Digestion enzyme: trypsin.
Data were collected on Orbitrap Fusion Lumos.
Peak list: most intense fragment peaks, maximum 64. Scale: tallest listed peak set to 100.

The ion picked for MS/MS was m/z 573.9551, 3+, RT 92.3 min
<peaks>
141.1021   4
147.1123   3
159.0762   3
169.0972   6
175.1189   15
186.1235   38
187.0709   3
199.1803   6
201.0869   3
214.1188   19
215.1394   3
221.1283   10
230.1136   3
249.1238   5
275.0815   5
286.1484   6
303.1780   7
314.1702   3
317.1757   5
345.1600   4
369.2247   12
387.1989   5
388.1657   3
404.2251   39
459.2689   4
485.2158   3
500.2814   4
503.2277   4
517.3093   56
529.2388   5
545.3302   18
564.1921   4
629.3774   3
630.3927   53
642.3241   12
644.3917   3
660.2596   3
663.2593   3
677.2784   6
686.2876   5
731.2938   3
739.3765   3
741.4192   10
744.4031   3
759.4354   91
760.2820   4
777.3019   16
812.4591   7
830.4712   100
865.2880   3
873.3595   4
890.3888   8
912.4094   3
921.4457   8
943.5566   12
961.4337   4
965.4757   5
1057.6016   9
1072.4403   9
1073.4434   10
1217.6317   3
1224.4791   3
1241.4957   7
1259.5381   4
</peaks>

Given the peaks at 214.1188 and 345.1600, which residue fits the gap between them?
The residue mass of methionine (M) is 131.0405, which matches the gap of 131.0412.

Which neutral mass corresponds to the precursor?
1718.843 Da, obtained as 3 × (m/z − 1.00728).

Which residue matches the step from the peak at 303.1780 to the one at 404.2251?
The spacing comes out at 101.0471. That corresponds to threonine (T), residue mass 101.0477.

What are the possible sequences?
NVMGTC(cam)NLAEILTQR (very high)

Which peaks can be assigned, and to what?
830.4712 = y7 | 759.4354 = y6 | 517.3093 = y4 | 630.3927 = y5 | 404.2251 = y3 | 186.1235 = a2 | 214.1188 = b2 | 777.3019 = b7 | 175.1189 = y1 | 943.5566 = y8 | 1073.4434 = b10-NH3 | 741.4192 = y6-H2O | 1057.6016 = y9 | 890.3888 = b8 | 812.4591 = y7-H2O | 303.1780 = y2 | 286.1484 = y2-NH3 | 275.0815 = int C(cam)N | 387.1989 = y3-NH3 | 760.2820 = b7-NH3 | 503.2277 = b5 | 345.1600 = b3 | 500.2814 = y4-NH3 | 873.3595 = b8-NH3 | 159.0762 = int GT | 388.1657 = int C(cam)NL | 1217.6317 = y10 | 201.0869 = int AE | 663.2593 = b6 | 314.1702 = int LAE | 230.1136 = int TQ | 215.1394 = int LT | 485.2158 = b5-H2O

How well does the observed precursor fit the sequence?
Calculation gives m/z 573.9554, hence an error of -0.5 ppm.

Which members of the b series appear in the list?
b2, b3, b5, b6, b7 and b8.

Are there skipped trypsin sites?
The peptide contains none.